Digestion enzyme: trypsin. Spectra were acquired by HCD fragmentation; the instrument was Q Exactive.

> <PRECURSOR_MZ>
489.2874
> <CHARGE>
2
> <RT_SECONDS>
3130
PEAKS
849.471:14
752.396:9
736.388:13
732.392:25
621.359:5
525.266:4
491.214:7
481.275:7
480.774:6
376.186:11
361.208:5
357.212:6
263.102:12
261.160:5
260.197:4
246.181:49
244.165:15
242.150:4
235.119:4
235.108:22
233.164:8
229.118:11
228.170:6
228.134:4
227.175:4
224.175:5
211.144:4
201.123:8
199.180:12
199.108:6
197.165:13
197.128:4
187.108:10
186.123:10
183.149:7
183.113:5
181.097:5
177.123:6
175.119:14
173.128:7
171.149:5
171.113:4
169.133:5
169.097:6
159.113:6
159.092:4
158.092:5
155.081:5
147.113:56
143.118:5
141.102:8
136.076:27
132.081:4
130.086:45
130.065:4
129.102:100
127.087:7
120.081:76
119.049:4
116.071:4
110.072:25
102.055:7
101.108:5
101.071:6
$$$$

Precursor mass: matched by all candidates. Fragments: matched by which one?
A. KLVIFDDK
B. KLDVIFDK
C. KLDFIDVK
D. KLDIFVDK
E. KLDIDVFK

Best fit: C

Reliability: secure
Fragment assignments: 129.102: y_1-H2O, 120.081: imm. F, 147.113: y_1, 246.181: y_2, 130.086: y_1-NH3, 732.392: b_6, 849.471: y_7, 736.388: y_6, 376.186: internal-LDF, 491.214: internal-DFID, 481.275: parent-NH3^2 13C, 480.774: parent-NH3^2, 357.212: b_3, 228.170: y_2-H2O, 224.175: b_2-H2O, 361.208: y_3, 621.359: y_5, 101.108: a_1